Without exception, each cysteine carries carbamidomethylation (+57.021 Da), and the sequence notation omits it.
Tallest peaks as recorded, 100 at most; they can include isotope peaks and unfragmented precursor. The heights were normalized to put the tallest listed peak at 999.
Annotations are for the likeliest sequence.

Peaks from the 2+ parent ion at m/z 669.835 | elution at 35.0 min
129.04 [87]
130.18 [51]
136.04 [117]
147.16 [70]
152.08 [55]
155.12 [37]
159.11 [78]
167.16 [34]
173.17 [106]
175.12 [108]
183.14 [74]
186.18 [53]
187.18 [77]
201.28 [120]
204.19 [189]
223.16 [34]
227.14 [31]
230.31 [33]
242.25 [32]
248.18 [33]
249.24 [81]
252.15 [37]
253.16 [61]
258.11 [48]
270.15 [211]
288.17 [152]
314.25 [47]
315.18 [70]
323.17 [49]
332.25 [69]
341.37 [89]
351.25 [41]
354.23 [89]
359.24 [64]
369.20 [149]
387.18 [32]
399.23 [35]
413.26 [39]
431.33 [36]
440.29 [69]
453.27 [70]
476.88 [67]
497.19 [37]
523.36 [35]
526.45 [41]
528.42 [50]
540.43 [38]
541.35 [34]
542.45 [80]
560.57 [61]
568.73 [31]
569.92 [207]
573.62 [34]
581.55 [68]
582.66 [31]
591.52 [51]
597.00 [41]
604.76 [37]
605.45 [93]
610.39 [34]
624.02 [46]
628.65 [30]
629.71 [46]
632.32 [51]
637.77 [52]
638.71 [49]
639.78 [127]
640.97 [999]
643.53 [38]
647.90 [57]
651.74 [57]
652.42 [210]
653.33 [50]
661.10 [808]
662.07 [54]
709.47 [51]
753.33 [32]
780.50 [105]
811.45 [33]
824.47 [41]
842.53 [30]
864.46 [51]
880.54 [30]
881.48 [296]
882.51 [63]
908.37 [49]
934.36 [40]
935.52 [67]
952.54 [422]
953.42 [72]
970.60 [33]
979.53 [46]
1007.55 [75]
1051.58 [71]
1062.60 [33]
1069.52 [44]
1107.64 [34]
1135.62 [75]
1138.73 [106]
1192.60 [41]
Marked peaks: no ion series assigned
Peptide: no reliable match

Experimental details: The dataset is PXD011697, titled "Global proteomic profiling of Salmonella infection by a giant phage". Sample details: organism: Salmonella enterica serovar Typhimurium; material: cells; medium: M9CA medium with glucose. Cleavage enzyme: trypsin. The measurements were made on Orbitrap Fusion Lumos. Fragments were measured at unit resolution, so match them within 0.5 m/z.